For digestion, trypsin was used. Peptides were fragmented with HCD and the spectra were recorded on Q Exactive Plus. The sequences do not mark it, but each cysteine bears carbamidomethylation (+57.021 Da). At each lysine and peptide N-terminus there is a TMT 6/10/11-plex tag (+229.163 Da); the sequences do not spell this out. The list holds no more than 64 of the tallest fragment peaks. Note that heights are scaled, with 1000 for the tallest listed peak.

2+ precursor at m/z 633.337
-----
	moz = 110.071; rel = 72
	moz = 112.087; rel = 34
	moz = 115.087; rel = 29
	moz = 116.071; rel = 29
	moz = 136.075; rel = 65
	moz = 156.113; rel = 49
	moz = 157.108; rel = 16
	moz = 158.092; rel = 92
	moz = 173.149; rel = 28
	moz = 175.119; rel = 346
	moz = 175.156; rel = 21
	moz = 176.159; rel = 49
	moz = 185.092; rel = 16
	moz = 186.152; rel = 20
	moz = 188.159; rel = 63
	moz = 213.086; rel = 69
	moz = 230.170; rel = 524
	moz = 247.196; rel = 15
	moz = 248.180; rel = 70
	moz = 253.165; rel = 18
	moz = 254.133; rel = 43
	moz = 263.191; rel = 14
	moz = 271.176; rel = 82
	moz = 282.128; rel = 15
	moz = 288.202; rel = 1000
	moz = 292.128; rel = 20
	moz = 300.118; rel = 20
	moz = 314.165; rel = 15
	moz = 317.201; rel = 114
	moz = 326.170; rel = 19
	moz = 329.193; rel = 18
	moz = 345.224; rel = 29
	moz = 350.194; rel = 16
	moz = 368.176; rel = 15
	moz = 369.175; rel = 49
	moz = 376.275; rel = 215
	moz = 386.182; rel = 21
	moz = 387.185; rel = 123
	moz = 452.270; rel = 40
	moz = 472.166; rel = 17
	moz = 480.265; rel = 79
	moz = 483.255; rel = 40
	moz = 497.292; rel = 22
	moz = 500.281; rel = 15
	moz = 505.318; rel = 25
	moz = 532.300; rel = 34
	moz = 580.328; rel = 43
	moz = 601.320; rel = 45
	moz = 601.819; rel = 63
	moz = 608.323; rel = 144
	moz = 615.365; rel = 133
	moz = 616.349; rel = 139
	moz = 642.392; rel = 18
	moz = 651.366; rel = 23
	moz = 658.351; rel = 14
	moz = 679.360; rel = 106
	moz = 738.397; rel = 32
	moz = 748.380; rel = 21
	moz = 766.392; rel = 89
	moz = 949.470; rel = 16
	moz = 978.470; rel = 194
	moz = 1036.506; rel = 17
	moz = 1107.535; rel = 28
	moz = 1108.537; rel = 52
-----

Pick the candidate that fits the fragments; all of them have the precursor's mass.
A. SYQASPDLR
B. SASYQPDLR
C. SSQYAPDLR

A (SYQASPDLR).

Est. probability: 99%
Explained peaks: 112.087: R-NH3 immonium | 136.075: Y immonium | 157.108: y1-H2O | 158.092: y1-NH3 | 175.119: y1 | 185.092: int SP | 213.086: int PD | 230.170: intact tag | 271.176: y2-NH3 | 288.202: y2 | 292.128: int YQ | 300.118: int SPD | 317.201: b1 | 326.170: int PDL | 452.270: a2 | 480.265: b2 | 483.255: y4-NH3 | 500.281: y4 | 580.328: a3 | 608.323: b3 | 651.366: a4 | 658.351: y6 | 679.360: b4 | 738.397: a5 | 748.380: b5-H2O | 766.392: b5 | 949.470: y8 | 978.470: b7